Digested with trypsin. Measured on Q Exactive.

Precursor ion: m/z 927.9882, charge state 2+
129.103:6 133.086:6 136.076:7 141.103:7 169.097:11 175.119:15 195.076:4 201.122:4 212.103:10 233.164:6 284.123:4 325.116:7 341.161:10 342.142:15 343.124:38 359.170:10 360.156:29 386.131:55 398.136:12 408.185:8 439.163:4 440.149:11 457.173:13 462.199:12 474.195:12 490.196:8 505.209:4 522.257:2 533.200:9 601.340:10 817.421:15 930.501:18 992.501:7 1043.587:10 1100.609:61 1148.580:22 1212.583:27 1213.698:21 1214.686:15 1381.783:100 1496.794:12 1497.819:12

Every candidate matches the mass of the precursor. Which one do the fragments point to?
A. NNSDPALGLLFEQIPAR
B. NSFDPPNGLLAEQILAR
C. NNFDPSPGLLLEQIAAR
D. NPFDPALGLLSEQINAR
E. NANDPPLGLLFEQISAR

Final answer: D, NPFDPALGLLSEQINAR.

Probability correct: 0.99
Assignments: {"141.10": "internal PA-CO", "169.10": "internal PA", "175.12": "y1", "195.08": "b2-NH3", "201.12": "internal LS", "212.10": "b2", "284.12": "internal DPA", "341.16": "b3-H2O", "342.14": "b3-NH3", "359.17": "b3", "360.16": "internal PFD", "457.17": "b4-NH3", "474.20": "b4", "601.34": "y5", "817.42": "y7", "930.50": "y8", "1043.59": "y9", "1100.61": "y10", "1213.70": "y11", "1381.78": "y13", "1496.79": "y14"}